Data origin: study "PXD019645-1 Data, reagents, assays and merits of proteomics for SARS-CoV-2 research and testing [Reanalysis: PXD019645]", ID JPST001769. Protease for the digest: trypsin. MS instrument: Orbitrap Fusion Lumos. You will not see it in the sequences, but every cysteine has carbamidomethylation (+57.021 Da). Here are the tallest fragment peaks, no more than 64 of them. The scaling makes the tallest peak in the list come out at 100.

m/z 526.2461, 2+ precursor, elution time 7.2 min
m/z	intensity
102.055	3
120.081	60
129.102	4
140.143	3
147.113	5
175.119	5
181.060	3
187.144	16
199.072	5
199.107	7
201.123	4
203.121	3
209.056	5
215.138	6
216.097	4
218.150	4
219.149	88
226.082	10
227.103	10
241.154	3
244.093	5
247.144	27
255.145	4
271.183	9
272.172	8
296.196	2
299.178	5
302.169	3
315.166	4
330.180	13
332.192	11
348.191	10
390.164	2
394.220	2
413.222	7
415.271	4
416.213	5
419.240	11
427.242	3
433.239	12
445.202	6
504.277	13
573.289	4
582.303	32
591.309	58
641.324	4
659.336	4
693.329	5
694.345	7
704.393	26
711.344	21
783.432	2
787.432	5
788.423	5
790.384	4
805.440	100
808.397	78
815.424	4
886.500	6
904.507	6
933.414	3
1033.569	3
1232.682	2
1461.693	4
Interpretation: ENPEYFPR
Probability: 0.99
Mods: none | Chemical formula: C48H66N12O15 | Calculated mass: 1050.4771 Da | Mass error: +0.6 ppm | Explained intensity: 32% | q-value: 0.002 | Neutral mass: 1050.478 Da | Order not fixed by the main ion series: E1-N2
Ions assigned:
  102.055 a1
  120.081 Imm-F
  175.119 y1
  216.097 a2
  226.082 b2-18
  244.093 b2
  255.145 y2-17
  272.172 y2
  390.164 int(PEY)
  419.240 y3
  582.303 y4
  693.329 y5-18
  711.344 y5
  790.384 y6-18
  808.397 y6